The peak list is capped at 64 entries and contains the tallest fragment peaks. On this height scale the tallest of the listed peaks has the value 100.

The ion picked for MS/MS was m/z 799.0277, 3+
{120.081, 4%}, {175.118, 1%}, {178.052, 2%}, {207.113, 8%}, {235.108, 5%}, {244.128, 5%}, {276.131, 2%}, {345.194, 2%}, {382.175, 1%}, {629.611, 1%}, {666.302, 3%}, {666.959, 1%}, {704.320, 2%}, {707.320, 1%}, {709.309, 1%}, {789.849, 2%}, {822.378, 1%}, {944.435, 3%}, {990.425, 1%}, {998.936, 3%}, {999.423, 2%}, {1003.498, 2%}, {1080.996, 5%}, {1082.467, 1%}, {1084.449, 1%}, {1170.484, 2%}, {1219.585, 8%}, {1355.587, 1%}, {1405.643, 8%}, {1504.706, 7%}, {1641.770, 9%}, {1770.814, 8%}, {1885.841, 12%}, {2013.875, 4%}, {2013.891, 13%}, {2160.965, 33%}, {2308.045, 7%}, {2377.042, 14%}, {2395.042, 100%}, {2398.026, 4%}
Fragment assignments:
* 175.118 = y1+
* 345.194 = y5++
* 1003.498 = y8+
* 1219.585 = y10+
* 1405.643 = y12+
* 1504.706 = y13+
* 1641.770 = y14+
* 1770.814 = y15+
* 1885.841 = y16+
* 2013.891 = y17+
* 2160.965 = y18+
* 1080.996 = y18++
* 2308.045 = y19+
* 235.108 = b2+
* 382.175 = b3+
* 990.425 = b8+
* 998.936 = y17-NH3++
* 207.113 = a2+
* 276.131 = int. FQ
* 120.081 = Imm-F
Leading candidate: SFFQDEHVADSENAENRPFR (firm)
Formula: C103H147N31O36 | Mass error: -0.5 ppm | Matched intensity: 48% | Cleavages seen: 12 of 19 | Organism: Homo sapiens | Observed mass: 2394.061 Da

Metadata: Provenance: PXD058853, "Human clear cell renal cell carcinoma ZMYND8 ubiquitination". Source species: Homo sapiens. The sample: strain: HEK293T; material: cell lysate immunoprecipitate; genotype: overexpression of tagged ZMYND8, ubiquitin and SPOP. The digesting enzyme was trypsin. The data come from LTQ Orbitrap Elite. Note that fragments of known charge are reported as if singly charged.